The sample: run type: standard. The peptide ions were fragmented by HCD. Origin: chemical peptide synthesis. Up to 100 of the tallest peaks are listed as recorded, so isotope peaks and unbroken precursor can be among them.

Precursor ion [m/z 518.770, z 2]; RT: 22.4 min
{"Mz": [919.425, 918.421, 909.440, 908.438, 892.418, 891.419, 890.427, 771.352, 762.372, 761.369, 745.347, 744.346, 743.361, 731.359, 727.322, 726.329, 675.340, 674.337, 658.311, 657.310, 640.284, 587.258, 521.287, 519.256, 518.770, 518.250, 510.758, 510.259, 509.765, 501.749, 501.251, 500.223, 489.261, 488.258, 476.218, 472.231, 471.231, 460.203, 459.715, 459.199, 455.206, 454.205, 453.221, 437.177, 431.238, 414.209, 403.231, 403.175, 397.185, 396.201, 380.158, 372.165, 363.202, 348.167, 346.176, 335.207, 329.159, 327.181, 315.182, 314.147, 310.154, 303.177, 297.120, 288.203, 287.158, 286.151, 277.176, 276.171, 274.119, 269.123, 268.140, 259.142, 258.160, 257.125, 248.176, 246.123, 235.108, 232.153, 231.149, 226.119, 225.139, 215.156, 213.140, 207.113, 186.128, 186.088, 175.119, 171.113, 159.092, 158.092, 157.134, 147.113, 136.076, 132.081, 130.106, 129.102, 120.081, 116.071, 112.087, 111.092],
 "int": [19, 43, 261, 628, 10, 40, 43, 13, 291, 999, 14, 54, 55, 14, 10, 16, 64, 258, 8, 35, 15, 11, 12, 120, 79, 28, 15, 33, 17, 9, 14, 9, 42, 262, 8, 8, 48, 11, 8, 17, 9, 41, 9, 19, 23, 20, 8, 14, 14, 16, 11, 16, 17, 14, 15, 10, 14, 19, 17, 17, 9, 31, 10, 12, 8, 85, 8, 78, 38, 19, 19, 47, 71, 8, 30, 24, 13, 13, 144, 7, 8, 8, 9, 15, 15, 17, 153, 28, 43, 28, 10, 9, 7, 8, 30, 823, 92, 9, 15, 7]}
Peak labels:
y1	175.119
y2	303.177
y3	431.238
y4	488.258
y5	674.337
y6	761.369
y7	908.438
b2	276.171
b3	363.202
y1-NH3	158.092
y2-NH3	286.151
y3-NH3	414.209
y4-NH3	471.231
y5-NH3	657.310
y5-NH3++	329.159
y6-H2O	743.361
y6-NH3	744.346
y7-H2O	890.427
y7-NH3	891.419
b2-H2O	258.160
b2-NH3	259.142
b3-NH3	346.176
a2	248.176
a3	335.207
precursor-H2O++	509.765
precursor-NH3++	510.259
precursor++	518.770
internal GQ	186.088
internal FS-CO	207.113
internal FS	235.108
internal SW-CO	246.123
internal QQ	257.125
internal SW	274.119
internal GQQ	314.147
internal WGQ	372.165
internal SWGQ	459.199
internal WGQQ	500.223
imm R-NH3	112.087
imm F	120.081
imm W	159.092
b2 isotope	277.176
internal SWGQ isotope	460.203
y4-NH3 isotope	472.231
y4 isotope	489.261
precursor-NH3++ isotope	510.758
y5-NH3 isotope	658.311
y5 isotope	675.340
y6-NH3 isotope	745.347
y6 isotope	762.372
y7-NH3 isotope	892.418
y7 isotope	909.440
Matches: {"KFSWGQQR": "99%"}
Modifications: none
Chemical formula: C47H69N15O12
Monoisotopic mass: 1035.5250 Da
Bonds covered: 7 of 7
Neutral mass: 1035.525 Da